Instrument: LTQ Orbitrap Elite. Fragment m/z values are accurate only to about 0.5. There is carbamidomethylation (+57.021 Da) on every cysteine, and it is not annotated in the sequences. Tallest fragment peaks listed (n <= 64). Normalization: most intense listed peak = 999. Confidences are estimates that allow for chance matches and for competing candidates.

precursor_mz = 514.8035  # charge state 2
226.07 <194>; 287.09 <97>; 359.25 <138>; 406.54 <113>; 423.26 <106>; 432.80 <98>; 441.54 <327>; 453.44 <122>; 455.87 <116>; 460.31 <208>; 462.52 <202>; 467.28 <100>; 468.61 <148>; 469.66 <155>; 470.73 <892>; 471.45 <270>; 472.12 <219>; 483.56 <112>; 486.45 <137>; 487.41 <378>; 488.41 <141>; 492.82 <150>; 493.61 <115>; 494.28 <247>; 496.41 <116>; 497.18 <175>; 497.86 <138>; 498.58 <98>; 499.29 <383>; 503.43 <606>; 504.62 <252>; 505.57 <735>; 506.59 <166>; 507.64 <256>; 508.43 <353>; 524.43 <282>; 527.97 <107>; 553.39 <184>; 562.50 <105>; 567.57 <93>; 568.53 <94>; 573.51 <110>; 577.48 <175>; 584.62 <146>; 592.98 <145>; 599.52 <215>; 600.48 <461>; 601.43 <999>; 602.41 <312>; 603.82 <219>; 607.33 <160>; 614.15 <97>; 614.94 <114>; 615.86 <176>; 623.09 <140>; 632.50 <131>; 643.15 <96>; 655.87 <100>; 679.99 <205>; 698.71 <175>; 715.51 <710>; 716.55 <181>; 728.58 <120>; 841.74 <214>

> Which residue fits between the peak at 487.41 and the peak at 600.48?
A difference of 113.07 is observed; it matches leucine or isoleucine (L/I), residue mass 113.08.

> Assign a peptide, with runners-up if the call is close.
1. (+42.01)-QEELKVLK (confidence 90%)

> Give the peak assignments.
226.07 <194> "n/a"; 287.09 <97> "n/a"; 359.25 <138> "y(3)"; 406.54 <113> "n/a"; 423.26 <106> "n/a"; 432.80 <98> "n/a"; 441.54 <327> "n/a"; 453.44 <122> "n/a"; 455.87 <116> "n/a"; 460.31 <208> "n/a"; 462.52 <202> "n/a"; 467.28 <100> "n/a"; 468.61 <148> "n/a"; 469.66 <155> "n/a"; 470.73 <892> "n/a"; 471.45 <270> "n/a"; 472.12 <219> "n/a"; 483.56 <112> "n/a"; 486.45 <137> "n/a"; 487.41 <378> "y(4)"; 488.41 <141> "y(4) iso1"; 492.82 <150> "n/a"; 493.61 <115> "n/a"; 494.28 <247> "n/a"; 496.41 <116> "n/a"; 497.18 <175> "n/a"; 497.86 <138> "n/a"; 498.58 <98> "n/a"; 499.29 <383> "n/a"; 503.43 <606> "n/a"; 504.62 <252> "n/a"; 505.57 <735> "precursor-H2O(2+)"; 506.59 <166> "n/a"; 507.64 <256> "n/a"; 508.43 <353> "n/a"; 524.43 <282> "n/a"; 527.97 <107> "n/a"; 553.39 <184> "n/a"; 562.50 <105> "n/a"; 567.57 <93> "n/a"; 568.53 <94> "n/a"; 573.51 <110> "n/a"; 577.48 <175> "n/a"; 584.62 <146> "n/a"; 592.98 <145> "n/a"; 599.52 <215> "n/a"; 600.48 <461> "y(5)"; 601.43 <999> "n/a"; 602.41 <312> "n/a"; 603.82 <219> "n/a"; 607.33 <160> "n/a"; 614.15 <97> "n/a"; 614.94 <114> "n/a"; 615.86 <176> "n/a"; 623.09 <140> "n/a"; 632.50 <131> "n/a"; 643.15 <96> "n/a"; 655.87 <100> "n/a"; 679.99 <205> "n/a"; 698.71 <175> "n/a"; 715.51 <710> "n/a"; 716.55 <181> "n/a"; 728.58 <120> "n/a"; 841.74 <214> "n/a"

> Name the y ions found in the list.
y3, y4 and y5.

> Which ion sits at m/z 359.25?
Assignment for m/z 359.25: y(3), i.e. the last 3 residues (VLK), charge 1+.

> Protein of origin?
Multidrug resistance-associated protein 1 (Abcc1, O35379), residues 534 to 541.